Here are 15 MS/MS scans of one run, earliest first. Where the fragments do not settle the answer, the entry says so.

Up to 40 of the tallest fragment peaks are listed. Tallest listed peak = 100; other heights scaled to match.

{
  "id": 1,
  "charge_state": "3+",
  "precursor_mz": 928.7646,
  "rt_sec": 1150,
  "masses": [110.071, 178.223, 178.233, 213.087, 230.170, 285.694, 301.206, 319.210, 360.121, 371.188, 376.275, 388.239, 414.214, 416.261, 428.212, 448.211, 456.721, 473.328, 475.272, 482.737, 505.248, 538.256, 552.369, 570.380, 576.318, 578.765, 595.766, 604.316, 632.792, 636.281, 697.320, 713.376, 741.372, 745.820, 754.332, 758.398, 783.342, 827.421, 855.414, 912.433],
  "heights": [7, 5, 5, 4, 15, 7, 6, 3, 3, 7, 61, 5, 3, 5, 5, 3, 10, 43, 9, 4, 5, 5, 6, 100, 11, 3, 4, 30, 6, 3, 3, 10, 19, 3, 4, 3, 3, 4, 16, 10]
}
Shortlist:
1) (+229.16)-ASSEHNGPM(+15.99)DGQN(+0.98)GAESSPDPPK(+229.16) 85%
Chemical formula: C108[13C]8H180N30[15N]2O45S | Monoisotopic mass: 2783.2710 Da | Mass error: +0.3 ppm | Precursor neutral mass: 2783.272 Da | Stretches of unproven order: G11-D20
Fragment annotation: imm H at 110.071, int PD at 213.087, whole tag at 230.170, y3(2+) at 285.694, b1 at 301.206, int PM(+15.99)D at 360.121, b5(2+) at 371.188, y1 at 376.275, b2 at 388.239, b6(2+) at 428.212, b7-NH3(2+) at 448.211, b7(2+) at 456.721, y2 at 473.328, b3 at 475.272, b8(2+) at 505.248, y3-H2O at 552.369, y3 at 570.380, a4 at 576.318, b9(2+) at 578.765, b4 at 604.316, b10(2+) at 636.281, a5 at 713.376, b5 at 741.372, a6 at 827.421, b6 at 855.414, b7 at 912.433

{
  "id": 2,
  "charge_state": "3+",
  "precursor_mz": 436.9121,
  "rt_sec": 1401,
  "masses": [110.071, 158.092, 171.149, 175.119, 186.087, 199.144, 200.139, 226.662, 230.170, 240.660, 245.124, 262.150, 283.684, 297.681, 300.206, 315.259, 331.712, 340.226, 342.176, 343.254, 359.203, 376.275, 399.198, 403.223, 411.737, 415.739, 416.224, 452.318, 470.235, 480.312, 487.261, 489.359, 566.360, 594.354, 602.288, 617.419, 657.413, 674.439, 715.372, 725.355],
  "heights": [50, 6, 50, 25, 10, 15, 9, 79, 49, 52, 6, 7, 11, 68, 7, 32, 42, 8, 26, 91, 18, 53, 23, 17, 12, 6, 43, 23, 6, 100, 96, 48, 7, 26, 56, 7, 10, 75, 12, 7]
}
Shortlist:
1) (+229.16)-LHNLN(+0.98)AGPSR 99%
Chemical formula: C53[13C]4H94N17[15N]O17 | Monoisotopic mass: 1307.7149 Da | Mass error: -0.3 ppm | Precursor neutral mass: 1307.714 Da | Stretches of unproven order: none
Fragment annotation: imm H at 110.071, y1-NH3 at 158.092, y1 at 175.119, whole tag at 230.170, b2(2+) at 240.660, y2-NH3 at 245.124, y2 at 262.150, b3(2+) at 297.681, a1 at 315.259, y3-NH3 at 342.176, b1 at 343.254, y3 at 359.203, y4-NH3 at 399.198, b5-NH3(2+) at 403.223, b5(2+) at 411.737, y4 at 416.224, a2 at 452.318, y5-NH3 at 470.235, b2 at 480.312, y5 at 487.261, a3 at 566.360, b3 at 594.354, y6 at 602.288, y7 at 715.372

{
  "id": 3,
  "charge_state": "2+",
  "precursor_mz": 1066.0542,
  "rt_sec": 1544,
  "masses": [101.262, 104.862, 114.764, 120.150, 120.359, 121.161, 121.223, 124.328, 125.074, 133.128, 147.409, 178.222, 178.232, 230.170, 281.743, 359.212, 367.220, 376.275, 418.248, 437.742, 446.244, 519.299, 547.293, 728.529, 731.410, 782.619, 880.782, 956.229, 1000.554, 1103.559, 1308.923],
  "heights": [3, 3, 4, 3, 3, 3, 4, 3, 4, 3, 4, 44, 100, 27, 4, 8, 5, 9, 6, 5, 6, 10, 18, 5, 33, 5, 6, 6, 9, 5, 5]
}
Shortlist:
1) (+229.16)-ESTPGTAEGAPATPEEK(+229.16) via the M+1 peak 90%
Chemical formula: C85[13C]8H150N20[15N]2O34 | Monoisotopic mass: 2129.0894 Da | Precursor neutral mass: 2130.094 Da (M+1 peak) | Stretches of unproven order: P4-A10, P11-T13, P14-E16
Fragment annotation: whole tag at 230.170, b1 at 359.212, y1 at 376.275, a2 at 418.248, b2 at 446.244, a3 at 519.299, b3 at 547.293, y4 at 731.410, y7 at 1000.554

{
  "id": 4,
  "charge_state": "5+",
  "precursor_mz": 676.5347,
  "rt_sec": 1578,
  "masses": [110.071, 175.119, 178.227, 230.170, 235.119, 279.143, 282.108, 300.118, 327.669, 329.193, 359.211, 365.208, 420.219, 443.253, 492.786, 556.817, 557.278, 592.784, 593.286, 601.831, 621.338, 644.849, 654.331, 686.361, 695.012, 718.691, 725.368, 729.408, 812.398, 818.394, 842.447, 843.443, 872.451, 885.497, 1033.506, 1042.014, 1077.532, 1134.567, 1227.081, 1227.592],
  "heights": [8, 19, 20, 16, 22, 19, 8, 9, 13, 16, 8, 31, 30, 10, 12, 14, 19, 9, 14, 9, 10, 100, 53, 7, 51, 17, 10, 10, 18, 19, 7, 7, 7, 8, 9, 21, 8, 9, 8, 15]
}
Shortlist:
1) (+229.16)-IRDDGVVQEEQSRPEDAPSDLSAPHSSAR via the M+1 peak 99%
Chemical formula: C136[13C]4H226N43[15N]O53 | Monoisotopic mass: 3376.6446 Da | Precursor neutral mass: 3377.637 Da (M+1 peak) | Stretches of unproven order: I1-D4, G5-V6, E10-D16, P18-D20, S26-A28
Fragment annotation: imm H at 110.071, y1 at 175.119, whole tag at 230.170, int PH at 235.119, y5(2+) at 279.143, int PSD-H2O at 282.108, int PSD at 300.118, y6(2+) at 327.669, b4(2+) at 365.208, y4 at 420.219, b6(2+) at 443.253, b7(2+) at 492.786, b8(2+) at 556.817, y5 at 557.278, b9(2+) at 621.338, y6 at 654.331, b16(3+) at 695.012, b17(3+) at 718.691, y7 at 725.368, b4 at 729.408, y8 at 812.398, b20(3+) at 818.394, b6 at 885.497, b16-NH3(2+) at 1033.506, b16(2+) at 1042.014, b17(2+) at 1077.532, b20(2+) at 1227.081, b20(2+) M+1 at 1227.592

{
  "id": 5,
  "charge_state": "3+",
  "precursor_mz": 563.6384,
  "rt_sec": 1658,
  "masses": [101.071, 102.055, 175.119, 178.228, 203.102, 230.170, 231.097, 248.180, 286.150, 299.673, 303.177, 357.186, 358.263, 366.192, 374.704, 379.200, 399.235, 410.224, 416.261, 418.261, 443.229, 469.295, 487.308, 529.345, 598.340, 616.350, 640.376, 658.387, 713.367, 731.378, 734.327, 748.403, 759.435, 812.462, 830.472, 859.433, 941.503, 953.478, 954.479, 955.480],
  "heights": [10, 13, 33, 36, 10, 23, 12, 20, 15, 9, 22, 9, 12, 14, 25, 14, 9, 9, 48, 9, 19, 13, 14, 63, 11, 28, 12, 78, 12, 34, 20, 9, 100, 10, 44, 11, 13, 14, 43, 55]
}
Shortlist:
1) (+229.16)-KEEDQATEILQR 70%
2) K(+229.16)EEDQATEILQR 30%
Too few site-determining ions to place the modification firmly.
Precursor neutral mass: 1687.893 Da
Fragment annotation (first sequence): imm Q at 101.071, imm E at 102.055, y1 at 175.119, int TE-CO at 203.102, whole tag at 230.170, int TE at 231.097, y2-NH3 at 286.150, b3-H2O(2+) at 299.673, y2 at 303.177, b4-H2O(2+) at 357.186, b1 at 358.263, b4(2+) at 366.192, y3-NH3 at 399.235, y3 at 416.261, b2-H2O at 469.295, b2 at 487.308, y4 at 529.345, b3-H2O at 598.340, b3 at 616.350, y5-H2O at 640.376, y5 at 658.387, b4-H2O at 713.367, b4 at 731.378, y6 at 759.435, y7-H2O at 812.462, y7 at 830.472, b5 at 859.433, y8-NH3 at 941.503

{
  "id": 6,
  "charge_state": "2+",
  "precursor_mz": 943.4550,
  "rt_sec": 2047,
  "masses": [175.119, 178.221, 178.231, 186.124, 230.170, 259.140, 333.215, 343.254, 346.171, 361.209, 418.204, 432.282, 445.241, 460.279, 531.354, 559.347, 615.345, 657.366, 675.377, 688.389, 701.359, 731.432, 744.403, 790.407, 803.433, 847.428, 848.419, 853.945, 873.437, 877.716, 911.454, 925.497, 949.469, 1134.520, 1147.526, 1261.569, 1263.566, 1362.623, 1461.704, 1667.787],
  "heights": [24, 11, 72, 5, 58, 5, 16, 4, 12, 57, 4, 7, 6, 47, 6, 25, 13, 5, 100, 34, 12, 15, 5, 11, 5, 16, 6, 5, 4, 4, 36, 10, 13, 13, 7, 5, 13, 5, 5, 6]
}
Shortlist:
1) (+229.16)-MVVEC(+57.02)TM(+15.99)N(+0.98)NVVSTR 90%
Chemical formula: C73[13C]4H133N20[15N]O27S3 | Monoisotopic mass: 1884.8946 Da | Mass error: +0.4 ppm | Precursor neutral mass: 1884.895 Da | Stretches of unproven order: N9-T13
Fragment annotation: y1 at 175.119, whole tag at 230.170, y2-NH3 at 259.140, a1 at 333.215, y3-NH3 at 346.171, b1 at 361.209, a2 at 432.282, y4-NH3 at 445.241, b2 at 460.279, a3 at 531.354, b3 at 559.347, y6-H2O at 657.366, y6 at 675.377, b4 at 688.389, y7 at 790.407, b5 at 848.419, y8-CH4SO at 873.437, parent-CH4SO(2+) at 911.454, b6 at 949.469, y10-CH4SO at 1134.520, b8-CH4SO at 1147.526, b9-CH4SO at 1261.569, y11-CH4SO at 1263.566, y12-CH4SO at 1362.623, y13-CH4SO at 1461.704

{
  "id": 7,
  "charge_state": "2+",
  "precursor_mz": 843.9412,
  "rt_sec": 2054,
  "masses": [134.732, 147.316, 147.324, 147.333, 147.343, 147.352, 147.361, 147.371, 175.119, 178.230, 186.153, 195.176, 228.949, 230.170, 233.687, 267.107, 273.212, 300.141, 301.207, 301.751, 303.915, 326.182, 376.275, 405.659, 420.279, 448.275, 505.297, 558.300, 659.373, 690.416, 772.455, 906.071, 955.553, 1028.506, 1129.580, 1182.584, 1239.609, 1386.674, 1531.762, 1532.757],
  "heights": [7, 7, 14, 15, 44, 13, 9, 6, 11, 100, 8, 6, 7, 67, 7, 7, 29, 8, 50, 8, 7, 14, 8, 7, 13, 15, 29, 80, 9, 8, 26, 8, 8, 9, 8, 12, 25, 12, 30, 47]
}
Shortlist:
1) (+229.16)-AFGPGLQGGN(+0.98)AGSPAR 90%
Chemical formula: C70[13C]4H116N21[15N]O23 | Monoisotopic mass: 1685.8688 Da | Mass error: -0.6 ppm | Precursor neutral mass: 1685.868 Da | Stretches of unproven order: P4-G5, Q7-N10, A11-A15
Fragment annotation: y1 at 175.119, whole tag at 230.170, a1 at 273.212, b1 at 301.207, y3-NH3 at 326.182, a2 at 420.279, b2 at 448.275, b3 at 505.297, y6 at 558.300, b5 at 659.373, b6 at 772.455, y11 at 1028.506, b10 at 1129.580, y13 at 1182.584, y14 at 1239.609, y15 at 1386.674

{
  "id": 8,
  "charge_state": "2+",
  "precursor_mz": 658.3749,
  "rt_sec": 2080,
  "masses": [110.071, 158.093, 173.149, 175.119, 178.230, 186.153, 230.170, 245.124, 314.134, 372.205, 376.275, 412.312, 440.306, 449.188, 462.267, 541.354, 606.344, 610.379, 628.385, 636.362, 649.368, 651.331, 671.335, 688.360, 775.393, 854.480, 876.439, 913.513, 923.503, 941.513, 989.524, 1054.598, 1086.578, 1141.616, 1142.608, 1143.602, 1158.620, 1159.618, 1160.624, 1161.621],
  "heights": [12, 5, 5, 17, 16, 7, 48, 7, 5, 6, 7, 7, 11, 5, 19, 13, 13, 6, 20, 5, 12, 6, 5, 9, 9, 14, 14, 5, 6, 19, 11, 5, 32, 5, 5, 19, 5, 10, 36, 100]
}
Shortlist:
1) (+229.16)-PLTSPESLSR 99%
Chemical formula: C54[13C]4H99N14[15N]O19 | Monoisotopic mass: 1314.7346 Da | Mass error: +0.5 ppm | Precursor neutral mass: 1314.735 Da | Stretches of unproven order: P5-E6
Fragment annotation: y1-NH3 at 158.093, y1 at 175.119, whole tag at 230.170, y2-NH3 at 245.124, int SPE at 314.134, a2 at 412.312, b2 at 440.306, y4 at 462.267, b3 at 541.354, b4-H2O at 610.379, b4 at 628.385, parent-H2O(2+) at 649.368, y6-NH3 at 671.335, y6 at 688.360, y7 at 775.393, b6 at 854.480, y8 at 876.439, a7 at 913.513, b7-H2O at 923.503, b7 at 941.513, y9 at 989.524, b8 at 1054.598

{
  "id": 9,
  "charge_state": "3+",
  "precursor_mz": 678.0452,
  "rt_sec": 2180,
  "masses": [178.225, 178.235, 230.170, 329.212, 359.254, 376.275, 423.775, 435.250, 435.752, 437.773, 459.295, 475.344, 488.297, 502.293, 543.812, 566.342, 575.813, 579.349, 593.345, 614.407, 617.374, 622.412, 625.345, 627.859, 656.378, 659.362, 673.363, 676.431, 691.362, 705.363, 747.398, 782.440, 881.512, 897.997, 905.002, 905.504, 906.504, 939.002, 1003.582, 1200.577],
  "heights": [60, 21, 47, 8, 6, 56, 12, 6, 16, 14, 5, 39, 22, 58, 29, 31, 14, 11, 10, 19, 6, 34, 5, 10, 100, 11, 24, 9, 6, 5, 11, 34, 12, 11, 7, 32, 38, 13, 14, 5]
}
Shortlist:
1) (+229.16)-SK(+229.16)AEEM(+15.99)VC(+57.02)FVK(+229.16) via the M+1 peak 99%
Chemical formula: C81[13C]12H154N17[15N]3O25S2 | Monoisotopic mass: 2030.1149 Da | Precursor neutral mass: 2031.114 Da (M+1 peak) | Stretches of unproven order: S1-E4
Fragment annotation: whole tag at 230.170, y1 at 376.275, b4(2+) at 437.773, y2 at 475.344, b5(2+) at 502.293, b6(2+) at 575.813, y3 at 622.412, b7(2+) at 625.345, parent-CH4SO(3+) at 656.378, b8(2+) at 705.363, y4 at 782.440, y5 at 881.512, b5 at 1003.582

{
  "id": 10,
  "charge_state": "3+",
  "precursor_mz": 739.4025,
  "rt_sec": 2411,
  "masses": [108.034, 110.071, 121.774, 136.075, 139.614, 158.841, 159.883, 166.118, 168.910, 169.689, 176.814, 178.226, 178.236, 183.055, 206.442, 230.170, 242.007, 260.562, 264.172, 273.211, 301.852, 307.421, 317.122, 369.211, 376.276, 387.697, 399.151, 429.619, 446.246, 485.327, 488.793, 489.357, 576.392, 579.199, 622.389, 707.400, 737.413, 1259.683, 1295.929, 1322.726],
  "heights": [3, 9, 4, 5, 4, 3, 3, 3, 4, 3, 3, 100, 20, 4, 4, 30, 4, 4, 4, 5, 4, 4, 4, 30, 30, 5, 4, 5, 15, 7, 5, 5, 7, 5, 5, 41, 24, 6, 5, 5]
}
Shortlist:
1) (+229.16)-AALHDPGLPSYC(+57.02)QSLK(+229.16) via the M+1 peak 90%
Chemical formula: C93[13C]8H161N23[15N]2O28S | Monoisotopic mass: 2214.1873 Da | Precursor neutral mass: 2215.186 Da (M+1 peak) | Stretches of unproven order: A1-L3, P6-G7, L8-Q13
Fragment annotation: imm H at 110.071, imm Y at 136.075, whole tag at 230.170, a1 at 273.211, b5(2+) at 369.211, y1 at 376.276, b7(2+) at 446.246, b3 at 485.327, y2 at 489.357, y3 at 576.392, b4 at 622.389, b5 at 737.413

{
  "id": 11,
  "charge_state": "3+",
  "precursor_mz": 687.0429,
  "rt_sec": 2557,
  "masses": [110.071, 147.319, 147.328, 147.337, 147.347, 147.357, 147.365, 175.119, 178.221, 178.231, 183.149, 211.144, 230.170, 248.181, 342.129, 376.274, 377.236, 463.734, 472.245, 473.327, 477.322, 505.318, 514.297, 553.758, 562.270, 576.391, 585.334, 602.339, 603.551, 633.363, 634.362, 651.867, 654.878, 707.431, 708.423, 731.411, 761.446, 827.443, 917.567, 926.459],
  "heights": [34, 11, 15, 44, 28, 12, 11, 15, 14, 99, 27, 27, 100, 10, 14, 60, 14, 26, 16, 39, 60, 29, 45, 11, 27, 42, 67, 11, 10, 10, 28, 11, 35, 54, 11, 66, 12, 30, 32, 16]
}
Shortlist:
1) (+229.16)-FHAPEDQSPLMVTK(+229.16) via the M+1 peak 99%
Chemical formula: C87[13C]8H150N20[15N]2O26S | Monoisotopic mass: 2057.1021 Da | Precursor neutral mass: 2058.107 Da (M+1 peak) | Stretches of unproven order: P4-D6, Q7-S8, P9-L10
Fragment annotation: imm H at 110.071, whole tag at 230.170, int PED at 342.129, y1 at 376.274, b1 at 377.236, b6(2+) at 463.734, y2 at 477.322, b2 at 514.297, b8-H2O(2+) at 562.270, y3 at 576.391, b3 at 585.334, y4 at 707.431, y6 at 917.567, b6 at 926.459

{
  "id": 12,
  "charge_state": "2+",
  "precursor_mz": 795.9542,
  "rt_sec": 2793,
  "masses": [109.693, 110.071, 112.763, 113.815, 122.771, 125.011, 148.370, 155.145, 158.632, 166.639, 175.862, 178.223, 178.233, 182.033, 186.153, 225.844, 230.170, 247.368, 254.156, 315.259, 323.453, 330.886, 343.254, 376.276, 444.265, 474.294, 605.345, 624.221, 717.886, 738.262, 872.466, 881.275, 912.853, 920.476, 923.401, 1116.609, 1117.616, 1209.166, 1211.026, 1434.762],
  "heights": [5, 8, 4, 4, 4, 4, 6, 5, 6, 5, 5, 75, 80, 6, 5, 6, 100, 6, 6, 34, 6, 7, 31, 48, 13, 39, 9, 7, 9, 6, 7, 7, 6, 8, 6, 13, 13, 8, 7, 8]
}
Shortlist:
1) (+229.16)-LMPVSDINDK(+229.16) via the M+1 peak 99%
Chemical formula: C64[13C]8H122N14[15N]2O21S | Monoisotopic mass: 1588.8900 Da | Precursor neutral mass: 1589.894 Da (M+1 peak) | Stretches of unproven order: P3-D6, N8-D9
Fragment annotation: whole tag at 230.170, a1 at 315.259, b1 at 343.254, y1 at 376.276, b2 at 474.294, y3 at 605.345, b6 at 872.466, y8 at 1116.609, y8 M+1 at 1117.616

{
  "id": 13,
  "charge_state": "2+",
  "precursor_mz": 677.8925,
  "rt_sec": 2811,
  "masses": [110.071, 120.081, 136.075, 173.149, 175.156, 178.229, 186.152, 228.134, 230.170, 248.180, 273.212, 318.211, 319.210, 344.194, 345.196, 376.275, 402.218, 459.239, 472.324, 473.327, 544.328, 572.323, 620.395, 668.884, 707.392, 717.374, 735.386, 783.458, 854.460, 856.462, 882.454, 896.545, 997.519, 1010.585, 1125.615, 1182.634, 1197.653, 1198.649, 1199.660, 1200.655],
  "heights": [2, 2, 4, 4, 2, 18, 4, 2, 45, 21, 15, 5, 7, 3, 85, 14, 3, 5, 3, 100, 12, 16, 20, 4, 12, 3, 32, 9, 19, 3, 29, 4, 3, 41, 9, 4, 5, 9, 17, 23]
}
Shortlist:
1) (+229.16)-N(+0.98)GGLYFPK(+229.16) 99%
Chemical formula: C59[13C]8H101N11[15N]2O16 | Monoisotopic mass: 1353.7698 Da | Mass error: +0.5 ppm | Precursor neutral mass: 1353.770 Da | Stretches of unproven order: none
Fragment annotation: imm F at 120.081, imm Y at 136.075, int GGL at 228.134, whole tag at 230.170, b1 at 345.196, y1 at 376.275, b2 at 402.218, b3 at 459.239, y2 at 473.327, a4 at 544.328, b4 at 572.323, y3 at 620.395, parent-H2O(2+) at 668.884, a5 at 707.392, b5-H2O at 717.374, b5 at 735.386, y4 at 783.458, a6 at 854.460, b6 at 882.454, y5 at 896.545, y7 at 1010.585

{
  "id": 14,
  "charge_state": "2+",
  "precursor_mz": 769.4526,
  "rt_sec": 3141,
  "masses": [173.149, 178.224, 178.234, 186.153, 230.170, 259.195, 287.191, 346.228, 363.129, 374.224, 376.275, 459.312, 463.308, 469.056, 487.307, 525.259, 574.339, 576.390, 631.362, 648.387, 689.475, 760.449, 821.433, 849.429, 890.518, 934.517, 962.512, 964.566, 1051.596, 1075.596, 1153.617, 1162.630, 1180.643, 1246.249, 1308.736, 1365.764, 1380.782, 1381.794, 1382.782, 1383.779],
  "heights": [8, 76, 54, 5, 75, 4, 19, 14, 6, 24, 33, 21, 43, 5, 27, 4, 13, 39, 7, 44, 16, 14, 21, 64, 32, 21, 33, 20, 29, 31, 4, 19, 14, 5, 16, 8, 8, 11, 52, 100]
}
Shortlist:
1) (+229.16)-GSLSGW(+31.99)ILSK(+229.16) 90%
Chemical formula: C64[13C]8H118N14[15N]2O20 | Monoisotopic mass: 1536.8917 Da | Mass error: -0.7 ppm | Precursor neutral mass: 1536.891 Da | Stretches of unproven order: none
Fragment annotation: whole tag at 230.170, a1 at 259.195, b1 at 287.191, a2 at 346.228, int SGW(+31.99) at 363.129, b2 at 374.224, y1 at 376.275, a3 at 459.312, y2 at 463.308, b3 at 487.307, b4 at 574.339, y3 at 576.390, b5 at 631.362, y4 at 689.475, parent-H2O(2+) at 760.449, a6 at 821.433, b6 at 849.429, y5-NH3 at 890.518, a7 at 934.517, b7 at 962.512, y6 at 964.566, y7 at 1051.596, b8 at 1075.596, b9 at 1162.630

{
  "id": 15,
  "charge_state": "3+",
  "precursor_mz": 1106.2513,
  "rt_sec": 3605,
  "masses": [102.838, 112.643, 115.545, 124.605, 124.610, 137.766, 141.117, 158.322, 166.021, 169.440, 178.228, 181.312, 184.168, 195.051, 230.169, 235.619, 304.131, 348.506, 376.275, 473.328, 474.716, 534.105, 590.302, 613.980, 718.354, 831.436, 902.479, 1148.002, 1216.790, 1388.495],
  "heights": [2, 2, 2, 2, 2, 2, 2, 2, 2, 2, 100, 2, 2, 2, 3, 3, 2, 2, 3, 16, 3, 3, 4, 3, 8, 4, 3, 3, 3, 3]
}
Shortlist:
1) (+229.16)-SGTDGAIALTGVDDAYPLEEFQ(+0.98)HLLPK(+229.16) 30%
2) (+229.16)-SGTDGAIALTGVDDAYPLEEFQHLLPK(+229.16) via the M+1 peak 30%
Deamidation and a 13C precursor both add about 1 Da.
Precursor neutral mass: 3315.732 Da
Fragment annotation (first sequence): whole tag at 230.169, y1 at 376.275, y2 at 473.328, b4 at 590.302, b6 at 718.354, b7 at 831.436, b8 at 902.479

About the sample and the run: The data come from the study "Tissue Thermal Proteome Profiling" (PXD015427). The sample was prepared from Rattus norvegicus. Heated tissue or blood lysates processed with modified SP3, trypsin digestion, TMT10 labelling; shotgun LC-MS/MS on Q Exactive and Orbitrap Fusion Lumos. The peptides result from digestion with trypsin. Fragmentation by HCD.